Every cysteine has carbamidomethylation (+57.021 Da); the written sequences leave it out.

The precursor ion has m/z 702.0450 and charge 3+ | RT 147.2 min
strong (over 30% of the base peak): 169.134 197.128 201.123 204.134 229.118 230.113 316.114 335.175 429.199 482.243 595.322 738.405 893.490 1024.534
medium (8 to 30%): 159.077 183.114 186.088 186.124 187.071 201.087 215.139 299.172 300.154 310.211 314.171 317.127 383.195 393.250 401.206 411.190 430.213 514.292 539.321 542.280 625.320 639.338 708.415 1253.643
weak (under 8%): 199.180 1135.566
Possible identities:
  LDAELPVLTQMGQLIFMGK (very high)
Modifications: none | Chemical formula: C95H158N22O27S2 | Monoisotopic mass: 2103.1108 Da | Precursor mass error: +1.1 ppm | Matched intensity: 93% | Bond coverage: 14 of 18 | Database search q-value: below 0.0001 | Order not fixed by the main ion series: L1-D2, T9-Q10, G12-Q13, G18-K19
Peak assignments: 159.08 [int. DA-CO]; 169.13 [int. PV-CO]; 186.09 [int. GQ]; 186.12 [y2-H2O+]; 187.07 [int. DA]; 197.13 [int. PV]; 201.09 [int. AE]; 201.12 [a2+]; 204.13 [y2+]; 215.14 [int. LT]; 229.12 [b2+]; 230.11 [int. TQ]; 299.17 [int. GQL]; 300.15 [b3+]; 310.21 [int. LPV]; 314.17 [int. AEL]; 316.11 [int. DAE]; 317.13 [int. QMG]; 335.18 [y3+]; 401.21 [a4+]; 411.19 [b4-H2O+]; 429.20 [b4+]; 430.21 [int. MGQL]; 482.24 [y4+]; 539.32 [int. PVLTQ]; 542.28 [b5+]; 595.32 [y5+]; 639.34 [b6+]; 708.42 [y6+]; 738.41 [b7+]; 893.49 [y8+]; 1024.53 [y9+]; 1135.57 [y10-NH3+]; 1253.64 [y11+]

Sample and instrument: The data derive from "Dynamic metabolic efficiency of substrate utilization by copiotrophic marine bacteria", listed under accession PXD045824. The study covers Alteromonas macleodii and Ruegeria pomeroyi DSS-3. The sample: strain: DSS-3; material: cells; medium: acetate. The peptides come from proteins digested with trypsin. Data acquired on Orbitrap Fusion.